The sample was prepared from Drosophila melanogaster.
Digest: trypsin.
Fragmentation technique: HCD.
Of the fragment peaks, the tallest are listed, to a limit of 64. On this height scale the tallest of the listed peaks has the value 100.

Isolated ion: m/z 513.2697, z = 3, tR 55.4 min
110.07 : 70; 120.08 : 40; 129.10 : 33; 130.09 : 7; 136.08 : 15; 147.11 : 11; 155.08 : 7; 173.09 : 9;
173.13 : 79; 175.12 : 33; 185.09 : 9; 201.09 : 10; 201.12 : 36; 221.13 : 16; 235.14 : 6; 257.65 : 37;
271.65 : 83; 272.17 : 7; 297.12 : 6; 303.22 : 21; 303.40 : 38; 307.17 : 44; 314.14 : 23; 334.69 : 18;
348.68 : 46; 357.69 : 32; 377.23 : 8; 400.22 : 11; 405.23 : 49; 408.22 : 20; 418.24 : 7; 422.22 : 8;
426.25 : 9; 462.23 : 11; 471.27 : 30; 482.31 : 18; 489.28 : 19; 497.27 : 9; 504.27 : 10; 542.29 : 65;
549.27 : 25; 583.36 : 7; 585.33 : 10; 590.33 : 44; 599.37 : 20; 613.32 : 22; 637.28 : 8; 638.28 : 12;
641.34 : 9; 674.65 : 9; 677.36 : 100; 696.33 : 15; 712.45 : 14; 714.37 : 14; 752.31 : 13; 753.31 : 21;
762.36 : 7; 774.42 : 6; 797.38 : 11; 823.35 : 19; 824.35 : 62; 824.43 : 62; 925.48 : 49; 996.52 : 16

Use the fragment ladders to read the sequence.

The precursor m/z of 513.2697 at charge 3+ translates to a neutral mass of 1536.787 Da.

y series from the C-terminal end, starting value H2O + H+ (19.018):
y1 147.11: +128.09 = K
y2 303.22: +156.11 = R
y3 418.24: +115.02 = D
y4 489.28: +71.04 = A
y5 590.33: +101.05 = T
y6 677.36: +87.03 = S
y7 824.43: +147.07 = F
y8 925.48: +101.05 = T
y9 996.52: +71.04 = A
Gap between the last y ion and the whole peptide (MH+): 541.27 = an unassigned stretch

b series, N-terminal end first, starting from the mass of a proton (1.007):
b 405.23: +404.22 = an unassigned stretch
b 542.29: +137.06 = H
b 613.32: +71.03 = A
b 714.37: +101.05 = T

Together the steps give (404.22 Da)HATFSTADRK, with each open stretch written as its mass.

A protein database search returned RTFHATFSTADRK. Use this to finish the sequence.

The gap of 404.22 is RTF, calculated 404.217.
Whole peptide: calculated 1536.780 Da, measured 1536.787.

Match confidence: very high
Fragment assignments:
ion	m/z
H immonium	110.07
F immonium	120.08
y1-H2O	129.10
y1-NH3	130.09
y1	147.11
internal-AT-H2O	155.08
internal-AT	173.09
b4(2+)	271.65
y2	303.22
b5(2+)	307.17
b6-H2O(2+)	348.68
b6(2+)	357.69
a3	377.23
b3	405.23
y3	418.24
b7-H2O(2+)	422.22
y4-H2O	471.27
y4	489.28
b4	542.29
a5	585.33
y5	590.33
b5	613.32
y6	677.36
b6	714.37
y7	824.43
y8	925.48
y9	996.52